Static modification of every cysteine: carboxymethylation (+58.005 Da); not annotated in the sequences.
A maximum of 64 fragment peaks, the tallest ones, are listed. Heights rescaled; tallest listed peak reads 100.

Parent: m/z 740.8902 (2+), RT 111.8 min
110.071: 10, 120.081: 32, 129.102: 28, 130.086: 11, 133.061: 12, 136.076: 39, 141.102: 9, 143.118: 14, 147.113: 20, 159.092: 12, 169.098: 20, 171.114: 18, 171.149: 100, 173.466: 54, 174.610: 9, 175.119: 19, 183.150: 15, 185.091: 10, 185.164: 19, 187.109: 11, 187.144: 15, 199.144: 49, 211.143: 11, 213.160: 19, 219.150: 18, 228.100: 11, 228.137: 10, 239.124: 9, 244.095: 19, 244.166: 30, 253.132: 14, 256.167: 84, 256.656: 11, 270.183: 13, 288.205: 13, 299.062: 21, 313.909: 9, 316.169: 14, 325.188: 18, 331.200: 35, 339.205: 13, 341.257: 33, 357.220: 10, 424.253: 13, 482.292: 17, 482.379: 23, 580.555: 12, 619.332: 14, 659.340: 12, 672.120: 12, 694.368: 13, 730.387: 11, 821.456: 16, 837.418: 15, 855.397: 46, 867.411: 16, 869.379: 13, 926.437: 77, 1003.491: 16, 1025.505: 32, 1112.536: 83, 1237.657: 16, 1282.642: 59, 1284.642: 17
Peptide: VVGLSVACSYLSPK (prob. 0.99)
PTMs: only the fixed ones
Precursor error: +1.0 ppm
Bonds covered: 9 of 13
Neutral mass: 1479.766 Da
Identified fragments:
- y1-H2O, 129.10
- y1-NH3, 130.09
- imm. Y, 136.08
- GL-CO internal, 143.12
- y1, 147.11
- SV-H2O internal, 169.10
- GL internal, 171.11
- a2, 171.15
- SP internal, 185.09
- SV internal, 187.11
- b2, 199.14
- y2, 244.17
- b3, 256.17
- VGL internal, 270.18
- y3, 331.20
- y7, 855.40
- y8, 926.44
- y9, 1025.51
- y10, 1112.54
- y12, 1282.64

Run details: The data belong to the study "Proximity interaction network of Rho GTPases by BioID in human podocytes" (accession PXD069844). The sample was sourced from Homo sapiens. Experimental condition: material: immortalized podocytes, streptavidin pulldown; treatment: BioID bait Rac1; genotype: nucleotide-free mutant. Proteolysis: trypsin. What were the spectra measured on? Orbitrap Fusion.